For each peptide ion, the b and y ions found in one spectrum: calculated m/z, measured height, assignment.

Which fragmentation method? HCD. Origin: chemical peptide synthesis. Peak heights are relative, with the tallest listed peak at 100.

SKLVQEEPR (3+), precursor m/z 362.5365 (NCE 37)
"136.589","5" y2²⁺
"175.119","54" y1
"216.134","24" b2
"272.172","100" y2
"329.218","21" b3
"401.214","6" y3
"428.287","7" b4
"530.257","14" y4
"658.315","3" y5

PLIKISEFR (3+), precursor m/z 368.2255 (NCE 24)
"175.119","6" y1
"211.144","26" b2
"226.665","2" b4²⁺
"269.635","5" y4²⁺
"283.207","16" b5²⁺
"322.187","24" y2
"324.228","8" b3
"326.177","5" y5²⁺
"326.723","4" b6²⁺
"390.224","43" y6²⁺
"446.766","75" y7²⁺
"451.230","14" y3
"452.323","9" b4
"503.308","100" y8²⁺
"538.262","69" y4
"651.346","48" y5
"779.441","19" y6

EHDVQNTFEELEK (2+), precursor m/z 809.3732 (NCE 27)
"147.113","23" y1
"267.109","100" b2
"276.155","26" y2
"382.136","64" b3
"389.239","22" y3
"481.204","38" b4
"518.282","25" y4
"550.736","4" b9²⁺
"569.275","1" y9²⁺
"609.263","19" b5
"615.257","5" b10²⁺
"647.325","18" y5
"723.306","8" b6
"744.852","48" y12²⁺
"794.393","25" y6
"824.353","8" b7
"895.441","24" y7
"971.422","5" b8
"1009.484","58" y8
"1100.464","11" b9
"1137.542","75" y9
"1229.507","14" b10
"1236.611","48" y10
"1342.591","10" b11
"1351.638","100" y11
"1471.634","12" b12

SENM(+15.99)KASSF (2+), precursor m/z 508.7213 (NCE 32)
"166.086","100" y1
"217.082","69" b2
"253.118","59" y2
"331.125","24" b3
"539.282","31" y5
"686.318","27" y6
"800.361","46" y7

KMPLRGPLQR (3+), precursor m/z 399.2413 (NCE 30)
"175.119","5" y1
"257.161","1" y4²⁺
"260.143","1" b2
"303.178","1" y2
"363.722","1" y6²⁺
"390.731","1" b7²⁺
"416.262","1" y3
"420.264","2" y7²⁺
"468.791","100" y8²⁺
"513.314","1" y4
"534.311","38" y9²⁺
"570.336","3" y5

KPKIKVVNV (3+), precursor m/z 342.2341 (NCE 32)
"118.086","91" y1
"226.155","100" b2
"232.129","7" y2
"298.218","8" b5²⁺
"347.752","21" b6²⁺
"354.250","10" b3
"397.287","21" b7²⁺
"454.308","5" b8²⁺
"467.334","37" b4
"595.429","19" b5
"694.497","33" b6
"793.566","14" b7

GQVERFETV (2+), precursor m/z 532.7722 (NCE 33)
"118.086","26" y1
"186.087","75" b2
"219.134","40" y2
"285.156","9" b3
"348.177","2" y3
"570.299","10" b5
"651.346","18" y5
"717.368","7" b6
"780.389","57" y6
"846.410","40" b7
"879.457","100" y7
"947.458","12" b8

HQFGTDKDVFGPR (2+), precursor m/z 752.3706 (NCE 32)
"175.119","4" y1
"266.125","100" b2
"272.172","4" y2
"329.193","9" y3
"409.730","1" y7²⁺
"413.193","13" b3
"467.243","1" y8²⁺
"470.215","4" b4
"476.262","9" y4
"546.278","4" y10²⁺
"571.262","1" b5
"575.330","42" y5
"619.812","6" y11²⁺
"665.315","1" b12²⁺
"683.841","20" y12²⁺
"686.289","6" b6
"690.357","11" y6
"814.384","1" b7
"818.452","31" y7
"929.411","5" b8
"933.479","9" y8
"1028.480","1" b9
"1034.526","6" y9
"1091.548","41" y10
"1175.548","1" b10
"1238.616","91" y11
"1366.675","12" y12

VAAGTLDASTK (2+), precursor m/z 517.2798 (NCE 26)
"147.113","1" y1
"171.113","70" b2
"242.150","13" b3
"248.160","1" y2
"299.171","3" b4
"317.674","1" y6²⁺
"335.193","3" y3
"368.198","2" y7²⁺
"396.709","1" y8²⁺
"400.219","2" b5
"406.230","5" y4
"432.227","7" y9²⁺
"467.746","6" y10²⁺
"513.303","1" b6
"521.257","9" y5
"628.330","1" b7
"634.341","14" y6
"735.388","11" y7
"792.410","38" y8
"863.447","100" y9
"887.447","1" b10
"934.484","27" y10

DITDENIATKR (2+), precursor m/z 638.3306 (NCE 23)
"175.119","7" y1
"229.118","25" b2
"303.214","3" y2
"330.166","11" b3
"351.716","1" y6²⁺
"404.262","10" y3
"416.238","8" y7²⁺
"445.193","9" b4
"473.751","9" y8²⁺
"475.299","20" y4
"524.275","100" y9²⁺
"574.235","6" b5
"580.817","29" y10²⁺
"588.383","8" y5
"688.278","6" b6
"702.426","22" y6
"801.362","8" b7
"831.468","19" y7
"872.400","1" b8
"946.495","22" y8
"1047.543","48" y9

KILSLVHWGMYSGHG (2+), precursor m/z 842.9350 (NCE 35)
"213.098","100" y2
"242.186","15" b2
"355.270","8" b3
"357.152","38" y4
"516.211","22" y9²⁺
"520.215","21" y5
"555.386","11" b5
"583.331","9" b10²⁺
"708.277","54" y7
"894.356","54" y8
"1031.415","49" y9
"1130.484","21" y10
"1330.600","10" y12
"1443.684","11" y13

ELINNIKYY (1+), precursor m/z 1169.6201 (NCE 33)
"182.081","1" y1
"243.134","50" b2
"345.145","15" y2
"356.218","28" b3
"470.261","29" b4
"473.239","70" y3
"584.304","100" b5
"586.324","13" y4
"697.388","47" b6
"700.366","7" y5
"814.409","12" y6
"825.483","6" b7
"927.493","5" y7
"988.546","45" b8